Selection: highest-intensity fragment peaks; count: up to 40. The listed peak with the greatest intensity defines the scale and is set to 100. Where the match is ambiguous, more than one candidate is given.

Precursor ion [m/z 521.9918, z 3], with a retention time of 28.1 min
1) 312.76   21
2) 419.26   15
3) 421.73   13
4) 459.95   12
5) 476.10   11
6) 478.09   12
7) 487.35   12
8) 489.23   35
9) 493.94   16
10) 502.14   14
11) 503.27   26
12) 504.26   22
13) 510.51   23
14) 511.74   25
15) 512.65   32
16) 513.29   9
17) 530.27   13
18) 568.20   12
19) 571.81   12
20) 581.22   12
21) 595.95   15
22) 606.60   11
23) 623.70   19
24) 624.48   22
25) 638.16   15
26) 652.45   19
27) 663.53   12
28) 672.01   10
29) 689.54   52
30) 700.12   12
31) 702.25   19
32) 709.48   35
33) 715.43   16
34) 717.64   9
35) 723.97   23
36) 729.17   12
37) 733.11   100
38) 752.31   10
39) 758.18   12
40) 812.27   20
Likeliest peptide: VSDKIGVIKHLLNK 99%
Modifications: none
Explained intensity: 39%
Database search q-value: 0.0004
Protein: Phosphoglycerate kinase (pgk, A0A2T5IN96)
Position in protein: 203-216
Assigned peaks: y4 at 487.35 | y5 +H at 624.48 | y6 +K at 752.31 | y10^2+ at 568.20 | y12^2+ +DK at 689.54 | y13^2+ +S at 733.11 | y13^3+ at 489.23 | b11^2+ at 595.95 | b12^2+ +L at 652.45 | b13^2+ +N at 709.48

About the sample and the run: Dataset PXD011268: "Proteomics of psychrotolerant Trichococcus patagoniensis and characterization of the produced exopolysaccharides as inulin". Organism of origin: Trichococcus patagoniensis. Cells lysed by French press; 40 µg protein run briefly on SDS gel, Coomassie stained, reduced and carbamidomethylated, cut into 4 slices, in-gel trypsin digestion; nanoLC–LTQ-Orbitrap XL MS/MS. The sample: strain: DSM 18806T; material: cells; treatment: growth at 30 °C; extract: French press lysate, in-gel tryptic digest; fraction: gel slice b. Proteins were digested with trypsin. For these spectra the fragmentation method was CID. Fragment tolerance: 0.5 m/z.